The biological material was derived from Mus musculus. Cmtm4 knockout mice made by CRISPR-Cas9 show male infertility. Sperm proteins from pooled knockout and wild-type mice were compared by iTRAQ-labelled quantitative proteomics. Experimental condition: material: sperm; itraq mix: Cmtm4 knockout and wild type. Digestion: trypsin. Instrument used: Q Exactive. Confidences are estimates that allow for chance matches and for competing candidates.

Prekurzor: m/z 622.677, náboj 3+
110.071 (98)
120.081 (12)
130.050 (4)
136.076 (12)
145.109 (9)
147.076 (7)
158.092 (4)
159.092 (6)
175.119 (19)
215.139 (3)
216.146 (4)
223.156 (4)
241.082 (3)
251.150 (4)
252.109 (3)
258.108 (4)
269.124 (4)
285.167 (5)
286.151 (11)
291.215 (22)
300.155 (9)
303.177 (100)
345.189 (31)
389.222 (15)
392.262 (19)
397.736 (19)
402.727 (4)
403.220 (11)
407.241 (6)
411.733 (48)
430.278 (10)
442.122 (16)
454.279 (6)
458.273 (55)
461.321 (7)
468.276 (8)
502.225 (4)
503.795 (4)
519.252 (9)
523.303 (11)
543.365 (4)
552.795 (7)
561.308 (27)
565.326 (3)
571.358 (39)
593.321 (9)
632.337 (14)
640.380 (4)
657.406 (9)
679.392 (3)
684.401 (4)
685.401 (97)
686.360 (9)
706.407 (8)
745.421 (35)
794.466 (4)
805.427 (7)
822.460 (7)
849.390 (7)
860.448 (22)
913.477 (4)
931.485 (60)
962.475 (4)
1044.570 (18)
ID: (itraq4)-AEIINHLADLLTDQR
Est. probability: 99%
Calculated monoisotopic mass: 1865.0129 Da | Backbone bonds with an ion: 13 of 14 | Protein match: Delta-1-pyrroline-5-carboxylate synthase (Aldh18a1, Q9Z110) | Order not shown by the fragments: T12-D13
Explained peaks:
m/z 175.119: y1
m/z 303.177: y2
m/z 519.252: y4
m/z 632.337: y5
m/z 745.421: y6
m/z 860.448: y7
m/z 931.485: y8
m/z 1044.570: y9
m/z 216.146: b1
m/z 345.189: b2
m/z 458.273: b3
m/z 571.358: b4
m/z 685.401: b5
m/z 822.460: b6
m/z 411.733: b6(2+)
m/z 468.276: b7(2+)
m/z 503.795: b8(2+)
m/z 561.308: b9(2+)
m/z 158.092: y1-17
m/z 285.167: y2-18
m/z 286.151: y2-17
m/z 502.225: y4-17
m/z 913.477: y8-18
m/z 805.427: b6-17
m/z 402.727: b6-18(2+)
m/z 403.220: b6-17(2+)
m/z 552.795: b9-17(2+)
m/z 430.278: a3
m/z 543.365: a4
m/z 657.406: a5
m/z 794.466: a6
m/z 215.139: internal LT
m/z 223.156: internal HL-28
m/z 251.150: internal HL
m/z 252.109: internal NH
m/z 300.155: internal LAD
m/z 110.071: Imm-H
m/z 145.109: tag ion